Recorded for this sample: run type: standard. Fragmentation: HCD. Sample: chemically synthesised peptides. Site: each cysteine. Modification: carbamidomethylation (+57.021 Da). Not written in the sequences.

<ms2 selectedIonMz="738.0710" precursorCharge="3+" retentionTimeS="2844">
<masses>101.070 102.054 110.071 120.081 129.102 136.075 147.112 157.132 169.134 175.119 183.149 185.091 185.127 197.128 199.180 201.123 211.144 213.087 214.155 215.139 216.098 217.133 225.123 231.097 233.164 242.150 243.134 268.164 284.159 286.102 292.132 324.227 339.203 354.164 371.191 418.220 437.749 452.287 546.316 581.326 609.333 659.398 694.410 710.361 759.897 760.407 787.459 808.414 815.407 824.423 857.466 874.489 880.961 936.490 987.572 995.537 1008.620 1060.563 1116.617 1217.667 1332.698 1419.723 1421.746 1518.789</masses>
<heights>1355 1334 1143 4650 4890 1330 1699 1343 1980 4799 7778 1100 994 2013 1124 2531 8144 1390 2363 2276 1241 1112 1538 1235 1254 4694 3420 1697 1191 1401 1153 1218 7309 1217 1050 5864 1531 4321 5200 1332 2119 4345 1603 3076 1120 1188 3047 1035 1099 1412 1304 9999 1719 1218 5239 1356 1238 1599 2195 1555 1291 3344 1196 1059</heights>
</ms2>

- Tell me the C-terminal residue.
  Arginine, R.

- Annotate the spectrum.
  175.119 -> y1; 418.220 -> y3; 546.316 -> y4; 659.398 -> y5; 787.459 -> y6; 874.489 -> y7; 437.749 -> y7++; 987.572 -> y8; 1116.617 -> y9; 1217.667 -> y10; 609.333 -> y10++; 1332.698 -> y11; 1419.723 -> y12; 710.361 -> y12++; 1518.789 -> y13; 759.897 -> y13++; 824.423 -> y14++; 880.961 -> y15++; 211.144 -> b2; 324.227 -> b3; 452.287 -> b4; 694.410 -> b6; 995.537 -> b9; 857.466 -> y7-NH3; 815.407 -> y14-H2O++; 936.490 -> y16-NH3++; 183.149 -> a2; 201.123 -> int(LS); 213.087 -> int(TE-H2O); 214.155 -> int(LQ-CO); 215.139 -> int(IE-CO); 216.098 -> int(SQ); 225.123 -> int(IE-H2O); 231.097 -> int(TE); 242.150 -> int(LQ); 243.134 -> int(IE); 339.203 -> int(PLQ); 371.191 -> int(QIE); 581.326 -> int(PLQIE); 101.070 -> immonium Q; 102.054 -> immonium E

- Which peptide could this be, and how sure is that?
  LPLQIEVSDTELSQIKGWR (prob. 0.99)

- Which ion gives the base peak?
  m/z: 874.489 | Ion: y7 | Description: the last 7 residues (SQIKGWR), charge 1+

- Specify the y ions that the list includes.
  y1, y3, y4, y5, y6, y7, y8, y9, y10, y11, y12, y13, y14 and y15.

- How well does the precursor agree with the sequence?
  The theoretical value, m/z 738.0706, yields a relative error of +0.6 ppm.